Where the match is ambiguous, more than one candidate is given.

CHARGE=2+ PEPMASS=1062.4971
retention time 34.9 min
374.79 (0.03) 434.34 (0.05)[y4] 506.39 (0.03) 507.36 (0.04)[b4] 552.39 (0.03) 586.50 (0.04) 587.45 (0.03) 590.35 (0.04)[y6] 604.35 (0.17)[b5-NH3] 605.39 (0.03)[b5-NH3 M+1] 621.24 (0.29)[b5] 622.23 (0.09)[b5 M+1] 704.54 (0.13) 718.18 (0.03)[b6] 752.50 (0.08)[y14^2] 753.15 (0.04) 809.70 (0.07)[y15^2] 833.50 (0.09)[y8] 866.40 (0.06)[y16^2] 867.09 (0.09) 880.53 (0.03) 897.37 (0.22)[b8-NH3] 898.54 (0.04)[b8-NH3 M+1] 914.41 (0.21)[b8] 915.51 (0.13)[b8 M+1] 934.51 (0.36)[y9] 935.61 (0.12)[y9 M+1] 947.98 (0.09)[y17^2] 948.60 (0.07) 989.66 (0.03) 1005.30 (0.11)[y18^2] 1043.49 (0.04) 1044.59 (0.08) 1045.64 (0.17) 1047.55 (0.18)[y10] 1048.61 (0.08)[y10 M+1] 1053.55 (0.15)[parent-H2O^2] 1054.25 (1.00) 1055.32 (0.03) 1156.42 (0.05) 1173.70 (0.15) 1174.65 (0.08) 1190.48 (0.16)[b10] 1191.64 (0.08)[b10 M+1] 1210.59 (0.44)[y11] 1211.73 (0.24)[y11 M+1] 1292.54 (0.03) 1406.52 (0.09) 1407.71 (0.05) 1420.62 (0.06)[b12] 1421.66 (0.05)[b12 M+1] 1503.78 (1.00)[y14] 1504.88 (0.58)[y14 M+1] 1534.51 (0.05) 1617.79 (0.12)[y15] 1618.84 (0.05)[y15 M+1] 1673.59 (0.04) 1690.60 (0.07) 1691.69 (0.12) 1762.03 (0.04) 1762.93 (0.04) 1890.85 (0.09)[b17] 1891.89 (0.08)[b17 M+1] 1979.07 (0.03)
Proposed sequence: DNYNNPPVYITENGVAESK
Certainty: confident
Mods: none; Formula: C92H138N24O34; Precursor mass error: -0.5 ppm; Matched intensity: 68%; Cleavages seen: 14 of 18

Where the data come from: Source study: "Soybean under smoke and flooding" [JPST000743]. Recorded for this sample: organism: Glycine max. Protease used: trypsin. Mass spectrometer: LTQ Orbitrap. Fragment m/z values are accurate only to about 0.5.